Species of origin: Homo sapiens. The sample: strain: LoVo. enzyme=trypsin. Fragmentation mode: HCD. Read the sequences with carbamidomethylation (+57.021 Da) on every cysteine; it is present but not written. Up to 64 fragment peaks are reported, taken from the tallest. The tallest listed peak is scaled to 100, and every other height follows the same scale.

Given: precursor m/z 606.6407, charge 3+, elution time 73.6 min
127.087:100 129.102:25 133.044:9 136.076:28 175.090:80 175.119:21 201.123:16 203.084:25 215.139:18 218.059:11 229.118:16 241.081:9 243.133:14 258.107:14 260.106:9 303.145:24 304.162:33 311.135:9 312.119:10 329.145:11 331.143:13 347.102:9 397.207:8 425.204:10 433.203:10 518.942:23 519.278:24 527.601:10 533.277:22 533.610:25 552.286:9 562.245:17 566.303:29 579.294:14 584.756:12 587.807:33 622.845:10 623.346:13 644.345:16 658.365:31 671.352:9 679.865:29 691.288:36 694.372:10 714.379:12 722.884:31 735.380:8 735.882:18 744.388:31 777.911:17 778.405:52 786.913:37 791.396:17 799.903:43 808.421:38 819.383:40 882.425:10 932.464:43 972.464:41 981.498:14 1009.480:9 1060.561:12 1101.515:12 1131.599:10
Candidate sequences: {"[Carbamyl]-AMQEALAKLKEEEER": 0.99}
PTMs: carbamylation on the N-terminus | Calculated mass: 1816.8989 Da | Error: +0.7 ppm | Share of listed intensity explained: 33% | From protein: Eukaryotic translation initiation factor 5B (EIF5B, O60841) | Precursor neutral mass: 1816.900 Da | Order not fixed by the main ion series: A1-M2
Matched peaks: 175.12 y1+ | 304.16 y2+ | 311.14 int QEA-H2O | 329.15 int QEA | 433.20 y3+ | 562.25 y4+ | 566.30 y9++ | 622.85 y10++ | 623.35 y10++ 13C | 658.37 y11++ | 691.29 y5+ | 722.88 y12++ | 777.91 y13-H2O++ | 778.41 y13-NH3++ | 786.91 y13++ | 819.38 y6+ | 932.46 y7+ | 1060.56 y8+ | 1131.60 y9+